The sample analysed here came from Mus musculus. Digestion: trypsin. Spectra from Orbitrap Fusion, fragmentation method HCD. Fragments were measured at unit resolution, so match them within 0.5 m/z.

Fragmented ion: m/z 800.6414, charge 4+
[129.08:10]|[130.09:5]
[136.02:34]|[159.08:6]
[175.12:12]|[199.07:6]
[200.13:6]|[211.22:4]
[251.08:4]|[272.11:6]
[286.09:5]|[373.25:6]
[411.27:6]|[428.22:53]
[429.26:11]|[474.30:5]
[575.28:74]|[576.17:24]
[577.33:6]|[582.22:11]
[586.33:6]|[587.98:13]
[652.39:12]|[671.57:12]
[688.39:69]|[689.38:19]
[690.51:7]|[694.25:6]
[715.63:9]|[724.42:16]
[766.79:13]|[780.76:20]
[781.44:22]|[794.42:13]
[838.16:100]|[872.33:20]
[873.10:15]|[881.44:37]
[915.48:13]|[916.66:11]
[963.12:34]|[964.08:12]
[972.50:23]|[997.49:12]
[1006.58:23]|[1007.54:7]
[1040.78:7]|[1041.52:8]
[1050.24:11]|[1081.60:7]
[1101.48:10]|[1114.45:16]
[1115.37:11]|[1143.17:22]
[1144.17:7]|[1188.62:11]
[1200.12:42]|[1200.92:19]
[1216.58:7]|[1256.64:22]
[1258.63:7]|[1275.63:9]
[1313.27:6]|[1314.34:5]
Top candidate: M(ox)VRQPSRESTDGSINSYSSEGNLIFPGVR
Confidence in the match: confident, 99%
Elemental formula: C134H215N41O48S; Monoisotopic mass: 3198.5364 Da; Precursor error: +0.0 ppm; Explained intensity: 74%; Bond coverage: 14 of 28; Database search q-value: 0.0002; Protein match: Regulating synaptic membrane exocytosis protein 1 (Rims1, Q99NE5); Protein's organism: Mus musculus; Observed mass: 3198.536 Da; Order not fixed by the main ion series: M1-D11, G12-S13, N15-S16, P26-V28
What each peak is:
immonium Y: 136.02
y1: 175.12
y4-NH3: 411.27
y4: 428.22
y4 iso1: 429.26
y5: 575.28
y5 iso1: 576.17
b16+++: 587.98
b11++: 652.39
b18+++: 671.57
y6: 688.39
y6 iso1: 689.38
b13++: 724.42
b14++: 780.76
b15++ or b23+++: 838.16
b16-H2O++: 872.33
b16++: 881.44
y8: 915.48
b17++: 963.12
y9: 972.50
b18-H2O++ or y19-H2O++: 997.49
y19++ or b18++: 1006.58
b19++: 1050.24
y10: 1101.48
b20++: 1114.45
b21++: 1143.17
y11: 1188.62
b22++: 1200.12
b23++: 1256.64
y12-NH3: 1258.63
y12: 1275.63
b24++: 1313.27